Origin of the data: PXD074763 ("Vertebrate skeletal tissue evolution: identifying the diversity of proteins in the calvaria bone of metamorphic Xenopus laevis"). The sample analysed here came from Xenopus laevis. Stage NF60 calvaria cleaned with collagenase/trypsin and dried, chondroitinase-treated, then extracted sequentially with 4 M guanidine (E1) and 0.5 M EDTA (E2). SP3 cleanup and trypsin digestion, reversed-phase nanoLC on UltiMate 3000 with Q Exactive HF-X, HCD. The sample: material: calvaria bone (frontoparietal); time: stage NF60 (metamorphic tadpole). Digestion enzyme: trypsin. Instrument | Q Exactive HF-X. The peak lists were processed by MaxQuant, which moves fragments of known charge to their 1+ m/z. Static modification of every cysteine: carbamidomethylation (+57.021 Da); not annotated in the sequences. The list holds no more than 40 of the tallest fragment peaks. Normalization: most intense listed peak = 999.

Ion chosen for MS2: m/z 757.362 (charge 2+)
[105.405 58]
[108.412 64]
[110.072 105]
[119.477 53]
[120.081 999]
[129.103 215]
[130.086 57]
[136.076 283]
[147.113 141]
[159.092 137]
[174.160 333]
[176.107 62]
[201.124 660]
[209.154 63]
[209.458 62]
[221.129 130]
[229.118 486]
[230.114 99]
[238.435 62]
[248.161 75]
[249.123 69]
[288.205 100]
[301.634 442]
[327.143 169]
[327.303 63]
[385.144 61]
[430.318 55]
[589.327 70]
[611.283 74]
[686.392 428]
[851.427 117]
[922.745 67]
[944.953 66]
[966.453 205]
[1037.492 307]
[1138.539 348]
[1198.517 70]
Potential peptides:
1. DLFTADDFNNLTK: 99%
PTMs: none
Molecular formula: C67H100N16O24
Matched intensity: 57%
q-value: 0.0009
Order taken from the database: D1-L2, D7-F8, N9-L11
Annotation: 120.08 -> immonium F; 201.12 -> a_2; 229.12 -> b_2; 1138.54 -> y_10; 1037.49 -> y_9; 129.10 -> y_1-H2O; 966.45 -> y_8; 147.11 -> y_1; 221.13 -> internal FT-CO; 851.43 -> y_7; 248.16 -> y_2; 589.33 -> y_5; 249.12 -> internal FT; 130.09 -> y_1-NH3